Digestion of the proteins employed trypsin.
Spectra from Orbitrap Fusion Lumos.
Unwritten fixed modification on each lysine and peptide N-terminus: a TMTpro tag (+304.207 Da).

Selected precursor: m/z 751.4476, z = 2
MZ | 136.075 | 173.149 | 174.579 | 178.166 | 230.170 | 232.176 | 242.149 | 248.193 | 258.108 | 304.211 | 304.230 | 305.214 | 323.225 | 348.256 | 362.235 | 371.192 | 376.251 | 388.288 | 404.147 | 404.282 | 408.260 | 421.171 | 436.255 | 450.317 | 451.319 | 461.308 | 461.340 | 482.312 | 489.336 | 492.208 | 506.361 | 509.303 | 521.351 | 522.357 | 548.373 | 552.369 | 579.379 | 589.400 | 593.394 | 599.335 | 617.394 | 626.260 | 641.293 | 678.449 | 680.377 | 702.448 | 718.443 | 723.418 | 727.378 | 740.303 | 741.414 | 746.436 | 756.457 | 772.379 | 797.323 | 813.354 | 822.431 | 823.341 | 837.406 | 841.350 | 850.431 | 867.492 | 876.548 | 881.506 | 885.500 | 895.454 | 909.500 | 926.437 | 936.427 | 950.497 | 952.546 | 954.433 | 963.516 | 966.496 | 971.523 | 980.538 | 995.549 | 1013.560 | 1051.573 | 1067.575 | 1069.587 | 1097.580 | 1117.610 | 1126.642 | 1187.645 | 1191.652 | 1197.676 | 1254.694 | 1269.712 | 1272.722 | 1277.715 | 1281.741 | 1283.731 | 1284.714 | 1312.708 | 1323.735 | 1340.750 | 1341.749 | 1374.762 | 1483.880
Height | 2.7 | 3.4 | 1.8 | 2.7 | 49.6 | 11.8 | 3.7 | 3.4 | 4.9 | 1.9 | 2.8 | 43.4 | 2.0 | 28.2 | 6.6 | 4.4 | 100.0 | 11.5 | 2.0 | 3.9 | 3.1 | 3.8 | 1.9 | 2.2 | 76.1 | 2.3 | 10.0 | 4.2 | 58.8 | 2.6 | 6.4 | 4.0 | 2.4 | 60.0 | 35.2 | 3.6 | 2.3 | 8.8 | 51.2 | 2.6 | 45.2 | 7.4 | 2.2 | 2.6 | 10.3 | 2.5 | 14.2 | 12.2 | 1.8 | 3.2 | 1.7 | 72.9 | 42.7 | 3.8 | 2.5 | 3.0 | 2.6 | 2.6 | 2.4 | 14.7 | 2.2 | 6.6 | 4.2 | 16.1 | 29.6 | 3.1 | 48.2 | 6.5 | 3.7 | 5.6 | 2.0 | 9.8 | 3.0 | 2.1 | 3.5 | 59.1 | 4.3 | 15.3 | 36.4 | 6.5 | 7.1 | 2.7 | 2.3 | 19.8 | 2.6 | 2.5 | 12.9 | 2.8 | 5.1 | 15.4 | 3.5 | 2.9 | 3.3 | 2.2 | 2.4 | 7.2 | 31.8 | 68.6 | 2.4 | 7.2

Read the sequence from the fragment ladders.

For the precursor at m/z 751.4476 in charge state 2+, the neutral mass is 1500.881 Da.

y ladder, starting at 19.018 for water plus a proton, read from the C-terminus:
y1 451.319: +432.301 = K(+304.21)
y2 522.357: +71.038 = A
y3 593.394: +71.037 = A
y4 756.457: +163.063 = Y
y5 885.500: +129.043 = E
y6 1013.560: +128.060 = Q
y7 1126.642: +113.082 = L/I
Gap from the last y ion to MH+: 375.25 = A with the terminal +304.21

b series, read from the N-terminus, beginning at a proton (1.007):
b1 376.251: +375.244 = A with the terminal +304.21
b2 489.336: +113.085 = L/I
b3 617.394: +128.058 = Q
b4 746.436: +129.042 = E
b5 909.500: +163.064 = Y
b6 980.538: +71.038 = A
b7 1051.573: +71.035 = A
Remainder from the last b ion to MH+ minus water: 432.30 = K(+304.21)

The peptide in the match is ALQEYAAK, at 1500.880 Da by calculation. The masses do not tell L from I, so that choice is not read from the ladders.

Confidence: 0.99
Peak annotations: 136.075 [immonium Y]; 242.149 [int LQ]; 258.108 [int QE]; 305.214 [whole tag]; 348.256 [a1]; 371.192 [int LQE]; 376.251 [b1]; 421.171 [int QEY]; 451.319 [y1]; 461.340 [a2]; 489.336 [b2]; 492.208 [int QEYA]; 522.357 [y2]; 589.400 [a3]; 593.394 [y3]; 617.394 [b3]; 718.443 [a4]; 746.436 [b4]; 756.457 [y4]; 867.492 [y5-18]; 881.506 [a5]; 885.500 [y5]; 909.500 [b5]; 952.546 [a6]; 963.516 [b6-17]; 980.538 [b6]; 995.549 [y6-18]; 1013.560 [y6]; 1051.573 [b7]; 1126.642 [y7]